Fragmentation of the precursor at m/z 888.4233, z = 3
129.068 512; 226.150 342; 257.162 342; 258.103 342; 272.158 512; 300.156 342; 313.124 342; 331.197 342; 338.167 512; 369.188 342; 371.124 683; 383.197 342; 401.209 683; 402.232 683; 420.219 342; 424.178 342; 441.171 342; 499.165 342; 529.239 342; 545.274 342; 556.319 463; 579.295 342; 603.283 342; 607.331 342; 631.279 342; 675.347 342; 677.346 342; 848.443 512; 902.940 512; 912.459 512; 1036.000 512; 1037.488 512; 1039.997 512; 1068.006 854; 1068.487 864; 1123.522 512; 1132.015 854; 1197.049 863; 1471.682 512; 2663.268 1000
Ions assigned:
| m/z | ion |
|---|---|
| 272.158 | b3 |
| 300.156 | int(GIE) |
| 331.197 | y3-CH4SO |
| 383.197 | y7++ |
| 401.209 | b4 |
| 402.232 | y4-CH4SO |
| 902.940 | y16++ |
| 912.459 | y8 |
| 1036.000 | y20-CH4SO++ |
| 1068.006 | y20++ |
| 1123.522 | y21-NH3++ |
| 1132.015 | y21++ |
| 1471.682 | y13 |
Proposed peptide: TGIEQGSDAGYLSESQKFGELAM[+15.9949]TK
Confidence: fairly confident, 90%
PTMs: oxidation on M23
Chemical formula: C113H179N29O43S
Precursor error: +1.8 ppm
Cleavages seen: 7 of 24
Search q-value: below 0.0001
Observed mass: 2662.248 Da
Stretches of unproven order: T1-I3, G6-A9, G10-L12, S13-K17, G19-K25

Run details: The analysed material came from Sus scrofa domesticus. Experimental condition: material: spermatozoa. For digestion, trypsin was used. The peptides were measured on TripleTOF 5600.